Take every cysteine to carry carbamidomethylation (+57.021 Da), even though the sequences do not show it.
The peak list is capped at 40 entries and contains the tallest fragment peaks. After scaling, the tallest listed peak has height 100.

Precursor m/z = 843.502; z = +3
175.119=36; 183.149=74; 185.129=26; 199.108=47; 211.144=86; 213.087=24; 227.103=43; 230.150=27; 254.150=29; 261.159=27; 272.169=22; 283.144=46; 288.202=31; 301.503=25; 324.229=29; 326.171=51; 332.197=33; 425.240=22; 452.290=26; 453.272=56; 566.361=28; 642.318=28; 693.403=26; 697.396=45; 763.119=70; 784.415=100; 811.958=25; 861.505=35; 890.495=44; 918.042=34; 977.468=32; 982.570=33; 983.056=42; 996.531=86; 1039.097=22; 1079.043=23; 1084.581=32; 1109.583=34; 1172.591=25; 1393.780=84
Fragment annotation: y11 = 1084.581, y14 = 1393.780, y14^2 = 697.396, y16^2 = 811.958, y17^2 = 861.505, y18^2 = 918.042, y19^2 = 982.570, y20^2 = 1039.097, y22^3 = 763.119, b5 = 452.290, int IPL = 324.229, int PEV = 326.171, int PLIE = 453.272, int PLIEI = 566.361
Match: AGIPLIEIVTKPIVGAGERAPEVAK (90%)
Molecular formula: C115H198N30O33
Intensity explained: 35%

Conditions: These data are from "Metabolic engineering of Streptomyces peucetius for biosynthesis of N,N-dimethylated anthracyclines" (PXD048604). Biological source: Streptomyces peucetius subsp. caesius. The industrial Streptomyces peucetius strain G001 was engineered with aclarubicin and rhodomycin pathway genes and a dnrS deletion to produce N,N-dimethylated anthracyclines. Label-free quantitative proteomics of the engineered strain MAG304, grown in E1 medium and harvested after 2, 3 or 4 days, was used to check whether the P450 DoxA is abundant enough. The peptides result from digestion with trypsin. Instrument and fragmentation method: Q Exactive HF, HCD.